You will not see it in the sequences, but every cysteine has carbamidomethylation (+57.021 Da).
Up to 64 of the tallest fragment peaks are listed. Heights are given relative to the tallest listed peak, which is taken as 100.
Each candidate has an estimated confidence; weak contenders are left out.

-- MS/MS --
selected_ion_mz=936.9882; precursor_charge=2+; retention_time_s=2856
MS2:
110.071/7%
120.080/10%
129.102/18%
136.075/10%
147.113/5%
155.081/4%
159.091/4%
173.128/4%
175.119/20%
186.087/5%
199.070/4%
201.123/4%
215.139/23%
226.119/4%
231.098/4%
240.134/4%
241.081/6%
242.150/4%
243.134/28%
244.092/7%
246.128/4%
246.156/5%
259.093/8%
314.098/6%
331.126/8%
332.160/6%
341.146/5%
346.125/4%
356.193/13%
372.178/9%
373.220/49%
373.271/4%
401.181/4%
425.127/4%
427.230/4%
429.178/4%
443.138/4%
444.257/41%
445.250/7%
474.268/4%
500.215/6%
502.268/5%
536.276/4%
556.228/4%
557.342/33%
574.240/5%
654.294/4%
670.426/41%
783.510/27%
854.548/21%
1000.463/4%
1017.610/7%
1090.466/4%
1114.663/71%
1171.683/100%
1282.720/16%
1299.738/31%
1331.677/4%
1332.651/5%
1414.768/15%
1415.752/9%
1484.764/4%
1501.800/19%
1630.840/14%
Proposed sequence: IEESDQGPYAIILAPTR [firm]
PTMs: none
Calculated monoisotopic mass: 1871.9629 Da
Precursor error: -0.6 ppm
Share of listed intensity explained: 81%
Bond coverage: 14 of 16
Protein match: Probable ATP-dependent RNA helicase DDX23 (DDX23, Q9BUQ8)
Position in protein: 462-478
Precursor neutral mass: 1871.962 Da
Residues whose order the peaks leave open: I1-E2, P15-T16
Explained peaks: 1171.683 [y11]; 1114.663 [y10]; 373.220 [y3]; 670.426 [y6]; 444.257 [y4]; 557.342 [y5]; 1299.738 [y12]; 243.134 [b2]; 783.510 [y7]; 215.139 [a2]; 854.548 [y8]; 175.119 [y1]; 1501.800 [y14]; 1282.720 [y12-NH3]; 1414.768 [y13]; 1630.840 [y15]; 356.193 [y3-NH3]; 136.075 [immonium Y]; 372.178 [b3]; 331.126 [SDQ internal]; 259.093 [EE internal]; 1017.610 [y9]; 244.092 [DQ internal]; 241.081 [EE-H2O internal]; 332.160 [PYA internal]; 574.240 [b5]; 186.087 [QG internal]; 231.098 [EE-CO internal]; 155.081 [GP internal]; 346.125 [EES internal]; 427.230 [y4-NH3]; 556.228 [b5-H2O]; 1484.764 [y14-NH3]; 1090.466 [b10]

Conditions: Organism of origin: Homo sapiens. Sample conditions: strain: HEK293T; material: cells; genotype: control vector; treatment: control (empty vector); extract: anti-Flag immunoprecipitation. Proteolytic enzyme: trypsin. The instrument was Orbitrap Fusion Lumos, and the fragmentation method was HCD.